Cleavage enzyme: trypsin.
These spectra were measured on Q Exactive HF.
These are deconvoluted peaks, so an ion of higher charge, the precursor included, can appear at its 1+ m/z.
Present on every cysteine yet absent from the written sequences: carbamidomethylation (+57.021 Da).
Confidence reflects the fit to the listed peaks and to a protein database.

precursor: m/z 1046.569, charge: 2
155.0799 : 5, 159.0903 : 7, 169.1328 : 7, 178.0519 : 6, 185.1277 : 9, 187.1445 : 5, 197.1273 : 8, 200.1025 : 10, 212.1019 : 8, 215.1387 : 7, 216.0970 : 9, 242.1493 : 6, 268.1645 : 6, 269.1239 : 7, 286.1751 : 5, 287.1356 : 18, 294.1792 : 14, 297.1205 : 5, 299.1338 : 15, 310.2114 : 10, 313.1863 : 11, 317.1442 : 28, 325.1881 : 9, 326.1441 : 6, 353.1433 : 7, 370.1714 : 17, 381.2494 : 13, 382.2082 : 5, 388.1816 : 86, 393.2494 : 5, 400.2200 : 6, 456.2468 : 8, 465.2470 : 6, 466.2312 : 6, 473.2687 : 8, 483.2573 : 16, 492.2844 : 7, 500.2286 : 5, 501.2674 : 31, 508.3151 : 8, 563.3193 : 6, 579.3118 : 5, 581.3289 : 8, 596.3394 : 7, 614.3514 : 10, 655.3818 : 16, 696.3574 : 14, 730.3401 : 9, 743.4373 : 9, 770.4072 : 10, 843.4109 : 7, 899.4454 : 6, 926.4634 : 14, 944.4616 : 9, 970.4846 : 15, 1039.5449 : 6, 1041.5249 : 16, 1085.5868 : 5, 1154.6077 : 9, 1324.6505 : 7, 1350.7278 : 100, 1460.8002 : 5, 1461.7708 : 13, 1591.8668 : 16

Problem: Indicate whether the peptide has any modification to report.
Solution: No.

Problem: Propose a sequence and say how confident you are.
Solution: TSQAILQPVLAAEDFTIFK
Posterior probability: 99%
Not ruled out: none close

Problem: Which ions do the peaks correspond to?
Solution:
169.13 int. PV-CO
185.13 int. AI
187.14 int. TI-CO
197.13 int. PV
200.10 int. QA
215.14 int. TI
216.10 int. SQ
242.15 int. LQ
269.12 int. SQA-H2O
287.14 int. SQA
294.18 y2
299.13 b3-H2O
310.21 int. PVL
313.19 int. QAI
317.14 b3
325.19 int. QPV
370.17 b4-H2O
381.25 int. PVLA
388.18 b4
400.22 int. SQAI
473.27 a5
483.26 b5-H2O
501.27 b5
508.32 y4
581.33 int. PVLAAE
596.34 b6-H2O
614.35 b6
655.38 y5
770.41 y6
899.45 y7
970.48 y8
1041.52 y9
1154.61 y10
1350.73 y12
1461.77 y13-NH3
1591.87 y14